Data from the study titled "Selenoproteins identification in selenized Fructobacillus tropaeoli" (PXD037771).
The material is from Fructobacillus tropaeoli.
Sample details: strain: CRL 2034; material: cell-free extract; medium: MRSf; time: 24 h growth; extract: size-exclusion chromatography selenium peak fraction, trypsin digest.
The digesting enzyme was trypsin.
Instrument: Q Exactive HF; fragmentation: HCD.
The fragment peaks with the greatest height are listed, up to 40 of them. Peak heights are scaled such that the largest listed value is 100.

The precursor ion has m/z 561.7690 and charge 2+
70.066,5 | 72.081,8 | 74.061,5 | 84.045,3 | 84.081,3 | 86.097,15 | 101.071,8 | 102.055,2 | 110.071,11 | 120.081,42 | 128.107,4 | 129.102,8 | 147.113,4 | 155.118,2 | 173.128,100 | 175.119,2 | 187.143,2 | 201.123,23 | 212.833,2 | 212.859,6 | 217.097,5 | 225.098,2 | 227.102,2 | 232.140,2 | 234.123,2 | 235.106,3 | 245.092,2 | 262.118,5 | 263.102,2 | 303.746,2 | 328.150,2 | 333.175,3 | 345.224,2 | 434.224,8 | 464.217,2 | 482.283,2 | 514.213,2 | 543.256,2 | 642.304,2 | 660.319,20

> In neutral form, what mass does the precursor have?
Mass (neutral) 1121.523 Da, computed as (m/z − 1.00728) × 2.

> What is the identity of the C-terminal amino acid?
Residue: lysine (K).

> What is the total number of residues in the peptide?
A total of 10 residues.

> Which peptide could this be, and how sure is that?
TVFDPETGEK
Confidence: 99%

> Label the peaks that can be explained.
173.128 is a2, 120.081 is immonium F, 201.123 is b2, 660.319 is y6, 72.081 is immonium V, 434.224 is y4, 129.102 is y1-H2O, 70.066 is immonium P, 74.061 is a1, 147.113 is y1, 333.175 is y3, 84.081 is immonium K-NH3, 235.106 is internal-FD-CO, 84.045 is immonium E-H2O, 102.055 is immonium E, 227.102 is internal-PE, 328.150 is internal-PET, 263.102 is internal-FD, 514.213 is internal-PETGE, 642.304 is y6-H2O

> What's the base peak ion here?
Ion: a2. m/z: 173.128. Corresponds to the first 2 residues (TV), charge 1+, minus CO.